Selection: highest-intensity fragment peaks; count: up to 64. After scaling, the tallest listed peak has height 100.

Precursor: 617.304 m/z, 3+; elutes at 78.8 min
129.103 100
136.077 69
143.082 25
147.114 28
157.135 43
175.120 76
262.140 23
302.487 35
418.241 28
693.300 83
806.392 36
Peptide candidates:
1. AADETGSVVTLIC[Carbamidomethyl]DSGVR 90%
Chemical formula: C75H128N22O30S
Calculated monoisotopic mass: 1848.8887 Da
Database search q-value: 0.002
Measured neutral mass: 1848.890 Da
Residues the ladder does not order: D3-L11, C13-D14, S15-V17
Labelled peaks: 143.082 b2, 175.120 y1, 418.241 y4, 693.300 y6, 806.392 y7

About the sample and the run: The biological source of the sample is Microbacterium sp. Conditions of this sample: strain: HG3. The peptides result from digestion with trypsin. Spectra were acquired on Q Exactive HF.